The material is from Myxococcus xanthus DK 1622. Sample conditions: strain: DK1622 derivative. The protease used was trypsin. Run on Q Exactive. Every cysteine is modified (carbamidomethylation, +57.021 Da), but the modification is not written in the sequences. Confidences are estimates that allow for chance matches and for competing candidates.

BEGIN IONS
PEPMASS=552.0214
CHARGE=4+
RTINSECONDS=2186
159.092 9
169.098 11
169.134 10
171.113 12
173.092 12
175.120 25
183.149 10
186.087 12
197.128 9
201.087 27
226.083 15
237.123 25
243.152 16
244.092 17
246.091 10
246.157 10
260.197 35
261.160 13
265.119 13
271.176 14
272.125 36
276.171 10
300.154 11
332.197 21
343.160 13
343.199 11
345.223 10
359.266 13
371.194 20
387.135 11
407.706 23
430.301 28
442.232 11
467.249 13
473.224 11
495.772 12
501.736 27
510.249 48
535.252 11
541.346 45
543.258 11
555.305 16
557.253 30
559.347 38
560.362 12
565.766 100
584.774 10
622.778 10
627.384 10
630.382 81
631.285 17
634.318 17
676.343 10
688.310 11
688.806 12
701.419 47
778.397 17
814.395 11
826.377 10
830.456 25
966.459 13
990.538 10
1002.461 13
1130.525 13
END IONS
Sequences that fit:
- KAFAHMQMGQMNEAAEAVLK (high)
Modified residues: none | Theoretical neutral mass: 2204.0541 Da | Precursor error: +1.1 ppm | Intensity explained: 60% | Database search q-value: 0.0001 | Protein's organism: Myxococcus xanthus | Order taken from the database: K1-H5, M6-Q7, L19-K20
Peaks accounted for:
y2: 260.197
y3: 359.266
y4: 430.301
y5: 559.347
y6: 630.382
y7: 701.419
y8: 830.456
b5: 555.305
b7: 814.395
b7^2+: 407.706
b8^2+: 473.224
b9: 1002.461
b9^2+: 501.736
b10: 1130.525
b10^2+: 565.766
b11^2+: 631.285
b12^2+: 688.310
b10-17^2+: 557.253
b11-17^2+: 622.778
internal AV: 171.113
internal EA-28: 173.092
internal GQ: 186.087
internal EA: 201.087
internal NE-18: 226.083
internal NE: 244.092
internal MN: 246.091
internal EAA: 272.125
internal EAV: 300.154
internal AAEA: 343.160
internal AEAV: 371.194
b12^2+ isotope: 688.806